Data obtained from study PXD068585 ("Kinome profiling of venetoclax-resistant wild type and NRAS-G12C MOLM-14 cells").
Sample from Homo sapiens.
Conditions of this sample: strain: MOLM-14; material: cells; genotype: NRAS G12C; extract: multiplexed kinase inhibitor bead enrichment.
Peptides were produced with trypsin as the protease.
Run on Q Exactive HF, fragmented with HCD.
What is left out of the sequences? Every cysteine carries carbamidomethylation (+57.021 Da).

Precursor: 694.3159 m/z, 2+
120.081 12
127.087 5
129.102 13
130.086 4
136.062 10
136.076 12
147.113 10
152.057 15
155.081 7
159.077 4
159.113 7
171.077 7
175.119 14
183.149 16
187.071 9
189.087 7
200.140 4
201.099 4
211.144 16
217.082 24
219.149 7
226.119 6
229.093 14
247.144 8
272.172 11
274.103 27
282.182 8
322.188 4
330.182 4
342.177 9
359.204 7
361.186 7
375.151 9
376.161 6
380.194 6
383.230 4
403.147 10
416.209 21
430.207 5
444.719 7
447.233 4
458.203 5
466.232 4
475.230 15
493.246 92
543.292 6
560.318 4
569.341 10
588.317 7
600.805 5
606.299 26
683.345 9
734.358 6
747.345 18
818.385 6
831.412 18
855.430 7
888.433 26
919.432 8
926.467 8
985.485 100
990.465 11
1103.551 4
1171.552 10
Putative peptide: TDGEPGPQGW[+3.9949]SPR
Confidence: high, 90%
PTMs: oxidation to kynurenine on W10; Formula: C58H86N18O22; Explained intensity: 59%; Cleavages seen: 10 of 12; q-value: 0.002; Order not shown by the fragments: T1-D2, G9-W10
Marked peaks:
175.12  y1
272.17  y2
359.20  y3
606.30  y5
734.36  y6
831.41  y7
416.21  y7 2+
888.43  y8
444.72  y8 2+
985.49  y9
493.25  y9 2+
1171.55  y11
217.08  b2
274.10  b3
403.15  b4
342.18  y3-NH3
189.09  a2
375.15  a4
127.09  int(PG-CO)
155.08  int(PG)
159.08  int(GE-CO)
187.07  int(GE)
226.12  int(PQ)
376.16  int(QGW[+3.9949])
380.19  int(PGPQ)